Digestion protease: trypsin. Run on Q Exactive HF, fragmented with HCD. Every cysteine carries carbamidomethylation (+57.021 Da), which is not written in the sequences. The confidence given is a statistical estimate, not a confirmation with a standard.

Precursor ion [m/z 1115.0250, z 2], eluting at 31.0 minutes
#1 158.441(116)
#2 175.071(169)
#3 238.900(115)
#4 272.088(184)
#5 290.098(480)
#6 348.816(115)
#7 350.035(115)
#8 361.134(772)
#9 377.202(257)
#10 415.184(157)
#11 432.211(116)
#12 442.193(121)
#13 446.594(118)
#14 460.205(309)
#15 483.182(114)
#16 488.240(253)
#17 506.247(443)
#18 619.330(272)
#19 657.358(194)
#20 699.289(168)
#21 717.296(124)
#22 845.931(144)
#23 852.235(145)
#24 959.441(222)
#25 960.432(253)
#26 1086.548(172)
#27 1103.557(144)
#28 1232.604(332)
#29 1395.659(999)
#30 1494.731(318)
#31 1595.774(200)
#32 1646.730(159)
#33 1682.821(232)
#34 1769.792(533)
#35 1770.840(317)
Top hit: SSDAVSSTVYEQNELIETEK (0.99)
Modifications: none | Calculated monoisotopic mass: 2228.0332 Da | Precursor error: +1.0 ppm | Matched intensity: 66% | Cleavages seen: 13 of 19 | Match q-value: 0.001 | Precursor neutral mass: 2228.035 Da
Annotated peaks:
* 175.071 = b2
* 272.088 = b3-18
* 290.098 = b3
* 361.134 = b4
* 377.202 = y3
* 432.211 = a5
* 442.193 = b5-18
* 460.205 = b5
* 488.240 = y4-18
* 506.247 = y4
* 619.330 = y5
* 717.296 = b8-18
* 1086.548 = y9-17
* 1103.557 = y9
* 1232.604 = y10
* 1395.659 = y11
* 1494.731 = y12
* 1595.774 = y13
* 1682.821 = y14